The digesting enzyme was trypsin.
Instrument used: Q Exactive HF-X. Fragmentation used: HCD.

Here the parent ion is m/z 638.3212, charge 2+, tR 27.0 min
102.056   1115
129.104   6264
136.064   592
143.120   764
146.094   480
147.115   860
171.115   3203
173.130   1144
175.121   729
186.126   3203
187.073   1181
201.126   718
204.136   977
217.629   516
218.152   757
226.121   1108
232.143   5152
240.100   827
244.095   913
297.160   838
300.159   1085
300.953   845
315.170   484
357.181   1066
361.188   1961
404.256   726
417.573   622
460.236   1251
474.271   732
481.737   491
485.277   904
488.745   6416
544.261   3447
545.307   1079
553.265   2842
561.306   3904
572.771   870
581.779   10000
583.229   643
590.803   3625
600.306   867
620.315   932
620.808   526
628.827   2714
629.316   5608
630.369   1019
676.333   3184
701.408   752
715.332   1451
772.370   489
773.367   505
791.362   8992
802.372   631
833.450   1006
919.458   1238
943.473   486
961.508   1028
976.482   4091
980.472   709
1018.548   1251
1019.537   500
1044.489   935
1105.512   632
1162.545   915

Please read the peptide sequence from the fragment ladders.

Precursor at m/z 638.3212 and 2+, hence neutral mass 1274.628 Da.

y ions in order from the C-terminus, measured from water plus a proton (19.018):
y1 175.121: +156.103 = R
y2 232.143: +57.022 = G
y3 361.188: +129.045 = E
y4 474.271: +113.083 = L/I
y5 561.306: +87.035 = S
y6 676.333: +115.027 = D
y7 791.362: +115.029 = D
y8 919.458: +128.096 = K
y9 976.482: +57.024 = G
y10 1105.512: +129.030 = E
y11 1162.545: +57.033 = G
From: last y ion; to: whole peptide (MH+); difference: 113.09 = L/I

From the N-terminus, the b series, with one proton (1.007) as its origin:
b2 171.115: +170.108 = a gap that could be A + V, or G + L/I
b3 300.159: +129.044 = E
b4 357.181: +57.022 = G
b5 485.277: +128.096 = K
b6 600.306: +115.029 = D
b7 715.332: +115.026 = D
b8 802.372: +87.040 = S
b10 1044.489: +242.117 = a gap that could be E + L/I, or N + Q
Between the last b ion and the whole peptide (MH+ - H2O): 213.14 = a gap that could be G + R

The peptide assignment is LGEGKDDSIEGR, for which the calculated mass is 1274.610 Da. These steps cannot tell L from I.

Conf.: 0.99
Interpreted peaks:
102.056 → imm E
143.120 → a(2)
171.115 → b(2)
173.130 → SI-CO internal
175.121 → y(1)
186.126 → GK internal
187.073 → GE internal
201.126 → SI internal
232.143 → y(2)
244.095 → GEG internal
297.160 → EGK-H2O internal
300.159 → b(3)
315.170 → EGK internal
357.181 → b(4)
361.188 → y(3)
460.236 → y(8)²⁺
474.271 → y(4)
485.277 → b(5)
488.745 → y(9)²⁺
544.261 → y(10)-H2O²⁺
553.265 → y(10)²⁺
561.306 → y(5)
572.771 → y(11)-H2O²⁺
581.779 → y(11)²⁺
600.306 → b(6)
629.316 → precursor-H2O²⁺
676.333 → y(6)
715.332 → b(7)
791.362 → y(7)
802.372 → b(8)
919.458 → y(8)
976.482 → y(9)
1044.489 → b(10)
1105.512 → y(10)
1162.545 → y(11)